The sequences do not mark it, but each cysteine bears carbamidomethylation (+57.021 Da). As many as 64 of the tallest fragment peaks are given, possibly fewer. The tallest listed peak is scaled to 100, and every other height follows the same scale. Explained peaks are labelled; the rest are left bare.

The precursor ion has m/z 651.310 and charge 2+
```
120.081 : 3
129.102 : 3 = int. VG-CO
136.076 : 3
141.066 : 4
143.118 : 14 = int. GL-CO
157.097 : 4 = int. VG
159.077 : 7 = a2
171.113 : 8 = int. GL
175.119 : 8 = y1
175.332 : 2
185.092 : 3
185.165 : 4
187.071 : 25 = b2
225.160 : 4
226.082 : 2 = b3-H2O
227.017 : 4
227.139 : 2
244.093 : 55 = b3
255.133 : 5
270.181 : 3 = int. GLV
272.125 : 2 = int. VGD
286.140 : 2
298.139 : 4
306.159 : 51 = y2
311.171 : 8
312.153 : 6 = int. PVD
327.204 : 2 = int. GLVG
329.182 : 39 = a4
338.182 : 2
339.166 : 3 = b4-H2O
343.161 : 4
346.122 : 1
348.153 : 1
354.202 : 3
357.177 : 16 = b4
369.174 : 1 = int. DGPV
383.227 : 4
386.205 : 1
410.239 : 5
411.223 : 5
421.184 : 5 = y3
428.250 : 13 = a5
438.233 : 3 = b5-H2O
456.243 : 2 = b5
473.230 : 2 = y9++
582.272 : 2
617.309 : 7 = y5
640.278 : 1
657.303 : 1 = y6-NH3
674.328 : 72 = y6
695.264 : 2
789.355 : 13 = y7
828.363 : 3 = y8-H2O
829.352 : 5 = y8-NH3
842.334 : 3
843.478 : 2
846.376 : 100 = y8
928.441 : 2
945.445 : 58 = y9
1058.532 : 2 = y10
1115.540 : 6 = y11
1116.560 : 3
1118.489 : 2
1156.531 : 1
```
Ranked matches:
1. GEGLVGDGPVDMR	secure
Modifications: none; Chemical formula: C53H88N16O20S; Explained intensity: 86%; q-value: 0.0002; Protein match: Transcriptional repressor p66-alpha (GATAD2A, Q86YP4); Species: Homo sapiens; Order taken from the database: G1-E2, P9-V10

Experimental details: Sampled organism(s): Homo sapiens. The digesting enzyme was trypsin. MS instrument: Orbitrap Exploris 480 | fragmentation: HCD.